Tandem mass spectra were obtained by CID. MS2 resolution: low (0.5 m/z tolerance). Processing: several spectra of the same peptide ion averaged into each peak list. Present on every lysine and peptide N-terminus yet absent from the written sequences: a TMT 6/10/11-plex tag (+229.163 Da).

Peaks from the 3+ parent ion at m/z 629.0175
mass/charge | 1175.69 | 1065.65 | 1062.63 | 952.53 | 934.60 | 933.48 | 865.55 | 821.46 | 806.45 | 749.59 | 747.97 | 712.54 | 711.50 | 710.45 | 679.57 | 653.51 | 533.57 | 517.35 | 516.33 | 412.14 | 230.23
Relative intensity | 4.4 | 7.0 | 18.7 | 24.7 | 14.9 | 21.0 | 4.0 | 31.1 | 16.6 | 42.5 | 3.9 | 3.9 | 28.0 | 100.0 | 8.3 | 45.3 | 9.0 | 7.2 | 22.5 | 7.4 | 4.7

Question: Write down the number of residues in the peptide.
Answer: The peptide has 15 residues.

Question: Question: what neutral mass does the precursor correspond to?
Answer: Result 1884.031 Da; calc: (m/z − 1.00728) × 3.

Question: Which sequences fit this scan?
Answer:
1. VYADAALELGHELVR - 99%

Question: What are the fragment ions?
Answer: 516.33: y4; 653.51: y5; 710.45: y6; 412.14: y7++; 952.53: y8; 1065.65: y9; 533.57: y9++; 749.59: b5; 933.48: b7; 1062.63: b8; 1175.69: b9; 806.45: b13++ or y7-NH3; 517.35: y4 13C; 711.50: y6 13C; 934.60: b7 13C

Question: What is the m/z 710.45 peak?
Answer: Ion y6 is the peak at m/z 710.45: the last 6 residues (GHELVR), charge 1+.

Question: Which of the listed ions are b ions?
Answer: b5, b7, b8 and b9.